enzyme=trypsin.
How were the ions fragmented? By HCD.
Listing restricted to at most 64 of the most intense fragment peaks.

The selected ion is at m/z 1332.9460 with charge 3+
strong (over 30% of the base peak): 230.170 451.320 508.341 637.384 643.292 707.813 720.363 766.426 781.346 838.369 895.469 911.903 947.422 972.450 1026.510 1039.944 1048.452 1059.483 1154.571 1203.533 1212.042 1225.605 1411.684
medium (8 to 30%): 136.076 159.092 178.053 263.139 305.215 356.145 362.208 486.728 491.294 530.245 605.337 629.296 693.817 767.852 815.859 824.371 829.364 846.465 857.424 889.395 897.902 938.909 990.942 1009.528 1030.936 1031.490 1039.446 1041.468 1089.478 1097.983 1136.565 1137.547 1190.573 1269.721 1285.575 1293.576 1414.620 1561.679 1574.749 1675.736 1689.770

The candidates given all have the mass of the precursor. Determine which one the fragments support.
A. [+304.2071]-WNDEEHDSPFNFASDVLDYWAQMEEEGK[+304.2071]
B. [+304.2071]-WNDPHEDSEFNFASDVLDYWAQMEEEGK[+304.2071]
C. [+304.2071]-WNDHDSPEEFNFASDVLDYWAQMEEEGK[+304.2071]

Result: C, [+304.2071]-WNDHDSPEEFNFASDVLDYWAQMEEEGK[+304.2071].

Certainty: 0.99
Fragment matches: 136.08 imm(Y), 159.09 imm(W), 305.22 intact tag, 356.15 internal PEE, 451.32 y1, 486.73 b5++, 491.29 b1, 508.34 y2, 530.25 b6++, 605.34 b2, 637.38 y3, 643.29 b8++, 707.81 b9++, 720.36 b3, 766.43 y4, 781.35 b10++, 829.36 b11-H2O++, 838.37 b11++, 857.42 b4, 895.47 y5, 911.90 b12++, 938.91 b13-NH3++, 947.42 b13++, 972.45 b5, 990.94 b14++, 1026.51 y6, 1031.49 a6, 1039.45 b15-H2O++, 1039.94 b15-NH3++, 1041.47 b6-H2O, 1048.45 b15++, 1059.48 b6, 1089.48 b16-NH3++, 1097.98 b16++, 1136.57 y7-H2O, 1137.55 y7-NH3, 1154.57 y7, 1203.53 b18-NH3++, 1212.04 b18++, 1225.61 y8, 1285.58 b8, 1293.58 b19++, 1411.68 y9, 1414.62 b9, 1561.68 b10, 1574.75 y10, 1675.74 b11, 1689.77 y11